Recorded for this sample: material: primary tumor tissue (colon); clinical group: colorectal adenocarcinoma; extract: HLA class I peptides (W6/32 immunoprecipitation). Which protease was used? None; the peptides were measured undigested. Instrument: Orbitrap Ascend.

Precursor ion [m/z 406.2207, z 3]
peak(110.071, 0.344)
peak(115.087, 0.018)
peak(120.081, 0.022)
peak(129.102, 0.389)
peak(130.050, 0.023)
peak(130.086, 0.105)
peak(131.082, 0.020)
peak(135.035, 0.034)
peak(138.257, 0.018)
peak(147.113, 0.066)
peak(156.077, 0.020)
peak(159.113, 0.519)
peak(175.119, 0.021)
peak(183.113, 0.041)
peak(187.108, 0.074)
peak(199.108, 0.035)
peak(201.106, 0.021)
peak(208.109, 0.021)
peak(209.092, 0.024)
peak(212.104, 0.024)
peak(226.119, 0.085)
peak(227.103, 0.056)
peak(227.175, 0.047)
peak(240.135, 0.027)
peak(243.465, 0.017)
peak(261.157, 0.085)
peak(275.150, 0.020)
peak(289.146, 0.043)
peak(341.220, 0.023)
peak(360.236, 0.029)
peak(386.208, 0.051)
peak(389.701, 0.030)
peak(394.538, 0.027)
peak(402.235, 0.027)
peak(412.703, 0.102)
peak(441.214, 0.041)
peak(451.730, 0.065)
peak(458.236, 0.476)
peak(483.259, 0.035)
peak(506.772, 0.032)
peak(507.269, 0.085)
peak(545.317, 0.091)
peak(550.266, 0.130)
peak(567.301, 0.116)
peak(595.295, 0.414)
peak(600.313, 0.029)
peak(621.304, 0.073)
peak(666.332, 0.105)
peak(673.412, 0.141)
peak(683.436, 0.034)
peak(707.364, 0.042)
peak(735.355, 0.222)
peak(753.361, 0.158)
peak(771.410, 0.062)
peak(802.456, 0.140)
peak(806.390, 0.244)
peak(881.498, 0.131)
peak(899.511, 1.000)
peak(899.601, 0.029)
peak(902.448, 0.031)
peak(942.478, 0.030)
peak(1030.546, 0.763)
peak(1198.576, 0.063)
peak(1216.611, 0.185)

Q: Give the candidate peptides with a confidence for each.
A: SVMPEKQRNK, high

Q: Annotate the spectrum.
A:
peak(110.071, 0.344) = none
peak(115.087, 0.018) = none
peak(120.081, 0.022) = none
peak(129.102, 0.389) = y1-H2O
peak(130.050, 0.023) = none
peak(130.086, 0.105) = y1-NH3
peak(131.082, 0.020) = y2^2
peak(135.035, 0.034) = none
peak(138.257, 0.018) = none
peak(147.113, 0.066) = y1
peak(156.077, 0.020) = none
peak(159.113, 0.519) = a2
peak(175.119, 0.021) = none
peak(183.113, 0.041) = none
peak(187.108, 0.074) = b2
peak(199.108, 0.035) = internal-PE-CO
peak(201.106, 0.021) = none
peak(208.109, 0.021) = none
peak(209.092, 0.024) = internal-PE-H2O
peak(212.104, 0.024) = none
peak(226.119, 0.085) = none
peak(227.103, 0.056) = internal-PE
peak(227.175, 0.047) = none
peak(240.135, 0.027) = none
peak(243.465, 0.017) = none
peak(261.157, 0.085) = y2
peak(275.150, 0.020) = none
peak(289.146, 0.043) = none
peak(341.220, 0.023) = none
peak(360.236, 0.029) = none
peak(386.208, 0.051) = none
peak(389.701, 0.030) = none
peak(394.538, 0.027) = none
peak(402.235, 0.027) = none
peak(412.703, 0.102) = none
peak(441.214, 0.041) = none
peak(451.730, 0.065) = none
peak(458.236, 0.476) = none
peak(483.259, 0.035) = internal-PEKQ
peak(506.772, 0.032) = y8-H2O^2
peak(507.269, 0.085) = y8-NH3^2
peak(545.317, 0.091) = y4
peak(550.266, 0.130) = none
peak(567.301, 0.116) = none
peak(595.295, 0.414) = none
peak(600.313, 0.029) = none
peak(621.304, 0.073) = none
peak(666.332, 0.105) = none
peak(673.412, 0.141) = y5
peak(683.436, 0.034) = none
peak(707.364, 0.042) = none
peak(735.355, 0.222) = none
peak(753.361, 0.158) = none
peak(771.410, 0.062) = none
peak(802.456, 0.140) = y6
peak(806.390, 0.244) = none
peak(881.498, 0.131) = y7-H2O
peak(899.511, 1.000) = y7
peak(899.601, 0.029) = none
peak(902.448, 0.031) = none
peak(942.478, 0.030) = none
peak(1030.546, 0.763) = y8
peak(1198.576, 0.063) = none
peak(1216.611, 0.185) = none
Likely interfering peptide: RVSDHASAMNK (3+), giving b4 458.236, y5 550.266, b5 595.295, y6 621.304, b6 666.332, b7 753.361